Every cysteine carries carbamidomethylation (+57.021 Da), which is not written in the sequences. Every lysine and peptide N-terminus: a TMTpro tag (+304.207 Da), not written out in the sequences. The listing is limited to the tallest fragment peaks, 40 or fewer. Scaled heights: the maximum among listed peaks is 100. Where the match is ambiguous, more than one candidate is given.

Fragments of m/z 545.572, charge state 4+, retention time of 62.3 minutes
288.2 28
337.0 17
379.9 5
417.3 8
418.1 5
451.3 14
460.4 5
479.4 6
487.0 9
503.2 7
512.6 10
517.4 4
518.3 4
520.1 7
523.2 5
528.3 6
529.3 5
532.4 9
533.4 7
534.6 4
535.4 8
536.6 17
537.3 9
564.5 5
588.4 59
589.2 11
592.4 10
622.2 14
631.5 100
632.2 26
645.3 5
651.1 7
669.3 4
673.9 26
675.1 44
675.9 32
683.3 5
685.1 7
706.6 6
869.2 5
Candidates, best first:
1) RKDEIQGVIDEIR, toss-up, 60%
2) anything else, toss-up, 40%
Labelled peaks:
288.2 28 y2
337.0 17 unassigned
379.9 5 unassigned
417.3 8 y3
418.1 5 unassigned
451.3 14 unassigned
460.4 5 unassigned
479.4 6 unassigned
487.0 9 unassigned
503.2 7 unassigned
512.6 10 b8^3+
517.4 4 unassigned
518.3 4 unassigned
520.1 7 unassigned
523.2 5 unassigned
528.3 6 unassigned
529.3 5 unassigned
532.4 9 y4
533.4 7 unassigned
534.6 4 unassigned
535.4 8 unassigned
536.6 17 unassigned
537.3 9 unassigned
564.5 5 unassigned
588.4 59 b10^3+
589.2 11 unassigned
592.4 10 unassigned
622.2 14 unassigned
631.5 100 b11^3+
632.2 26 unassigned
645.3 5 y5
651.1 7 unassigned
669.3 4 unassigned
673.9 26 unassigned
675.1 44 unassigned
675.9 32 unassigned
683.3 5 unassigned
685.1 7 unassigned
706.6 6 unassigned
869.2 5 unassigned

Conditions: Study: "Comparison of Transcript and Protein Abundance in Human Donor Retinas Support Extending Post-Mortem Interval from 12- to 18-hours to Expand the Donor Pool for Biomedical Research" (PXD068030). Material from Homo sapiens was analysed. Sample conditions: material: retina (macular punch inferior to fovea); mixed in multiplex: post-mortem interval 12 h and 18 h, 7 donors; fraction: high pH fraction 26% acetonitrile. The digesting enzyme was trypsin. Measured on Orbitrap Eclipse (CID). Low-resolution MS/MS; allow 0.5 m/z on fragment masses.